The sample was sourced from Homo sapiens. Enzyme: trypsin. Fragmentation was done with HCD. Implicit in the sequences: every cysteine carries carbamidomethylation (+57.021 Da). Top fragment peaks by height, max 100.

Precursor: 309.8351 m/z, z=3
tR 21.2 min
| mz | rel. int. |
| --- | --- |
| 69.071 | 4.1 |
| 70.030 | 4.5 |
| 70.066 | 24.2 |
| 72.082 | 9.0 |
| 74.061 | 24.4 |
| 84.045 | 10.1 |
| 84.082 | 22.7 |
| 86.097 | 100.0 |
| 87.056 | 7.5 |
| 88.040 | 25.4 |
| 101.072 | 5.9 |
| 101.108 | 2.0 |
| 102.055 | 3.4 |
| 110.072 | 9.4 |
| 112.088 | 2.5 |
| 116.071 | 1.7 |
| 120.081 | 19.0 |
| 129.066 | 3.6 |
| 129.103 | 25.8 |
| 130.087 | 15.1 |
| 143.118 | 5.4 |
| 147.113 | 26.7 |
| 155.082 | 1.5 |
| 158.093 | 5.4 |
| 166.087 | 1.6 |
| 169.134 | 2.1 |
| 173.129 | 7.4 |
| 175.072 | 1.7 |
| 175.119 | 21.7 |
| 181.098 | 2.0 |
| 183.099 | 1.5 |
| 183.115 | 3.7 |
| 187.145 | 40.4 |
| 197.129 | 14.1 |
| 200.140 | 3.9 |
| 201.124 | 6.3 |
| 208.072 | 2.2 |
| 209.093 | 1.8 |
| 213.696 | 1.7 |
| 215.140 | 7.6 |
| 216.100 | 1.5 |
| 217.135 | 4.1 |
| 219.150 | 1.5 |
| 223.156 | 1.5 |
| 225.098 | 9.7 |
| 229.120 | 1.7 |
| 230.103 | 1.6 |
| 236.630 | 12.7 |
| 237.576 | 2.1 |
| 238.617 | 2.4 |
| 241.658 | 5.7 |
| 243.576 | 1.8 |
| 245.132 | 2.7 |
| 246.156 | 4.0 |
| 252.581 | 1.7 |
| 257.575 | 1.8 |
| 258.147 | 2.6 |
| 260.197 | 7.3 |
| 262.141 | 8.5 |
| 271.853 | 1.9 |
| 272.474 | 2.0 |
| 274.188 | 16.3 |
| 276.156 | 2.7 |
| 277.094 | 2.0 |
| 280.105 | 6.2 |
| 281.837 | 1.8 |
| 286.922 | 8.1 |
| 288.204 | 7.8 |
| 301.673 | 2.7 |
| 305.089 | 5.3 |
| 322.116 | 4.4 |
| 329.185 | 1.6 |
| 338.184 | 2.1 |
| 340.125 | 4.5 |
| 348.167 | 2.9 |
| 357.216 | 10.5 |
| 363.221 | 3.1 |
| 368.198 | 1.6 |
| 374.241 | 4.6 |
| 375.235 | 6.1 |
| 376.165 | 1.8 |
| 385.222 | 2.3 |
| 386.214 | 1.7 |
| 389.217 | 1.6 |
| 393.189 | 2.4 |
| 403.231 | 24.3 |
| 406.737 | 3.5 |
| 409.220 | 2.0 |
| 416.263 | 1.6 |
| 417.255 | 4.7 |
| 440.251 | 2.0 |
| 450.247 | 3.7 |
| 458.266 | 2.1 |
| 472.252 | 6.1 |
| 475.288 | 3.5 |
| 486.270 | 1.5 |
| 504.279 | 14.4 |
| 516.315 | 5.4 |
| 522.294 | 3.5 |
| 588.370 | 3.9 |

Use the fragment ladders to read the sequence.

The precursor's neutral mass is 926.483 Da, given m/z 309.8351 and charge 3+.

y series, reading in from the C-terminus, initial value water plus a proton (19.018):
y1 147.113: +128.095 = K
y2 260.197: +113.084 = L/I
y3 374.241: +114.044 = N
y4 475.288: +101.047 = T
y5 588.370: +113.082 = L/I
Last y -> MH+ (whole peptide): 339.12 = an open gap

From these steps alone: [gap 339.12]LTNLK. Read L as L or I.

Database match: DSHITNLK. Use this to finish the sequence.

- DSH: calculated 339.118, observed 339.12
Peptide mass: 926.482 Da (calculated).

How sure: 99%
Fragment annotation: 147.11 = y1, 74.06 = y1(2+), 260.20 = y2, 374.24 = y3, 475.29 = y4, 588.37 = y5, 363.22 = y6(2+), 406.74 = y7(2+), 340.13 = b3, 129.10 = y1-H2O, 130.09 = y1-NH3, 357.22 = y3-NH3, 458.27 = y4-NH3, 322.12 = b3-H2O, 88.04 = a1, 175.07 = a2, 329.19 = int. ITN, 338.18 = int. SHI, 84.08 = imm. K-NH3, 86.10 = imm. L/I, 87.06 = imm. N, 101.11 = imm. K, 110.07 = imm. H